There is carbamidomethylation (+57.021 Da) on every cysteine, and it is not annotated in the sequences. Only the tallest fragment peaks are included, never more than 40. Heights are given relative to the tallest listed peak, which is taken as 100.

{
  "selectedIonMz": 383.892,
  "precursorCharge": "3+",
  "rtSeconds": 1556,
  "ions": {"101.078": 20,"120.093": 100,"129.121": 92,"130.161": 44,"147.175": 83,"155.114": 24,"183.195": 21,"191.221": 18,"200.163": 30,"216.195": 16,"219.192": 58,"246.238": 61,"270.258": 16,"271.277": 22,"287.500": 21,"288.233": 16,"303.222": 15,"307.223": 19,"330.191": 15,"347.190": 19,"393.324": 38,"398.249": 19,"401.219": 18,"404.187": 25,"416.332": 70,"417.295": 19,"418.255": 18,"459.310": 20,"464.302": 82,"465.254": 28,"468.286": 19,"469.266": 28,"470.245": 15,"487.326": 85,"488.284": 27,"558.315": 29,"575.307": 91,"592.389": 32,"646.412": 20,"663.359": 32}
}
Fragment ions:
558.315  b6
575.307  y5-NH3
Top hit: KSSLAAQAFVK
Match confidence: 60%
Observed mass: 1148.654 Da

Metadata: Conditions of this sample: run type: standard. Fragmentation: HCD. Sample: chemically synthesised peptides.